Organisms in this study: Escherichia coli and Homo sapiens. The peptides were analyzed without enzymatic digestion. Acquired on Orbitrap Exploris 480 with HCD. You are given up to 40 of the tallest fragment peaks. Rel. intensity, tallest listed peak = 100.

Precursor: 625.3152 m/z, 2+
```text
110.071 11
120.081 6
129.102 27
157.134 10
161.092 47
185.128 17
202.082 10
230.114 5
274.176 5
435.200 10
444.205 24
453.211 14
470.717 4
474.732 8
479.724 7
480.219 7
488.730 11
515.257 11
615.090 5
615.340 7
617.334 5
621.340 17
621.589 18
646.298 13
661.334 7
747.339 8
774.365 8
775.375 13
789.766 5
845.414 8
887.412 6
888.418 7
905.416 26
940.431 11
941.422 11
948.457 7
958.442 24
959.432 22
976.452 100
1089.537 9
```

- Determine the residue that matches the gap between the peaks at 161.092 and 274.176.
  The residue mass of leucine or isoleucine (L/I) is 113.084, which matches the gap of 113.084.

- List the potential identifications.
  SNNKAMTTGAIAA
Match confidence: 99%

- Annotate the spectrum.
  int AI-CO: 157.134
y2: 161.092
int AI: 185.128
b2: 202.082
int TGA: 230.114
y3: 274.176
b9-H2O^2+: 444.205
b9^2+: 453.211
b10-H2O^2+: 479.724
b10-NH3^2+: 480.219
b10^2+: 488.730
b5: 515.257
b6: 646.298
b7: 747.339
b9-H2O: 887.412
b9-H2O isotope: 888.418
b9: 905.416
a10: 948.457
b10-H2O: 958.442
b10-NH3: 959.432
b10: 976.452
b11: 1089.537

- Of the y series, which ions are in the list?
  y2 and y3.

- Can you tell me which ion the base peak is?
  That's b10 at m/z 976.452, in other words the first 10 residues (SNNKAMTTGA), charge 1+.

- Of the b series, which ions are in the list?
  b2, b5, b6, b7, b9, b10 and b11.